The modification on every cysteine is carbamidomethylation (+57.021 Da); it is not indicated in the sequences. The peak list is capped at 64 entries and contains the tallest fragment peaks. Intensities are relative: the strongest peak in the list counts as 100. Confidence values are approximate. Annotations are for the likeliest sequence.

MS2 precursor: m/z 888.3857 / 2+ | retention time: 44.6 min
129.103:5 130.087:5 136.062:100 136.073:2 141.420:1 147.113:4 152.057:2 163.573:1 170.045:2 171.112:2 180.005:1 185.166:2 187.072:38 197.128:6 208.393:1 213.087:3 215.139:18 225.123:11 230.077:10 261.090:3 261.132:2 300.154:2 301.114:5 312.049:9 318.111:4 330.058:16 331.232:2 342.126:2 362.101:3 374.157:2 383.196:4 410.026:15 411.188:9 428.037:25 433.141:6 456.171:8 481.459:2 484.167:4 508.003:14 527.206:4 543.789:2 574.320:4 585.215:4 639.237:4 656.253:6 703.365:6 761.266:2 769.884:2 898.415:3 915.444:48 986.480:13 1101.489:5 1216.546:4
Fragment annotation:
| m/z | ion |
|---|---|
| 147.113 | y1 +K |
| 331.232 | y3 +AL |
| 574.320 | y5 +NE |
| 703.365 | y6 +E |
| 915.444 | y8 +PD |
| 986.480 | y9 +A |
| 1101.489 | y10 +D |
| 1216.546 | y11 +D |
| 300.154 | b3 +ELG |
| 129.103 | y1-H2O |
| 130.087 | y1-NH3 |
| 898.415 | y8-NH3 |
| 225.123 | b2-H2O |
| 411.188 | b4-H2O |
| 215.139 | a2 |
| 318.111 | int. GEM |
| 362.101 | int. MDD |
| 433.141 | int. GEMD |
| 456.171 | int. PDEN |
| 585.215 | int. PDENE |
| 656.253 | int. PDENEA |
Candidates:
* ELGEMDDAPDENEALK, probability 99%
Mods: none; Calculated mass: 1774.7567 Da; Precursor mass error: +0.1 ppm; Intensity explained: 37%; Backbone bonds with an ion: 9 of 15; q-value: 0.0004; Observed mass: 1774.757 Da; Residues the ladder does not order: E1-G3, E4-M5, P9-D10, N12-E13, A14-L15

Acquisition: Runs appear to be phosphoproteomic analyses (HAMMOC phosphopeptide enrichment) of Klebsiella pneumoniae and a magA-related sample. Digestion enzyme: trypsin.